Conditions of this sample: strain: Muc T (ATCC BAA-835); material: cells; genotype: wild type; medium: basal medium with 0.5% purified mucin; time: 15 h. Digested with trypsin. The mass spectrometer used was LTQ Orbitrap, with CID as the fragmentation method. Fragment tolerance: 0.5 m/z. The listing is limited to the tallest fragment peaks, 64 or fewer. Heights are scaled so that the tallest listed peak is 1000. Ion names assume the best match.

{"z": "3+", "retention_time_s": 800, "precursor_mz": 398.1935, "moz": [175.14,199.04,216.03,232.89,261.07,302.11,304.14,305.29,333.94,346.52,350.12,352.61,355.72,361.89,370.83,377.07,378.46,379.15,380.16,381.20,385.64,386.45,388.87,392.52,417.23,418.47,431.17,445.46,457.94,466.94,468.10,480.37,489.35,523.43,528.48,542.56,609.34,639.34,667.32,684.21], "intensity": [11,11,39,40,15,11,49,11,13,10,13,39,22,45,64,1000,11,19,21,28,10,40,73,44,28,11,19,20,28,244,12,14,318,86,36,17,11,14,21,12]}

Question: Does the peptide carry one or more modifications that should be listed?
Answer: Yes, the peptide carries oxidation on M1.

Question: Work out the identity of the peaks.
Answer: y7++ (466.94), y8++ (523.43), b6++ (388.87), y2 (304.14), y3 (417.23), b7++ (445.46)

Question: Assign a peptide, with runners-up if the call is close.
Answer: M(ox)LERDDLER
Probability: 98%

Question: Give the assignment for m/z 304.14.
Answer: The signal at m/z 304.14 corresponds to y2, namely the last 2 residues (ER), charge 1+.

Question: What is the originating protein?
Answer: ATPase AAA-2 domain protein (Amuc_0059, B2ULB6), residues 743 to 751.

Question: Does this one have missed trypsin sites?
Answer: 1 missed, following R4.

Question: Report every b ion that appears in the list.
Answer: b6 and b7.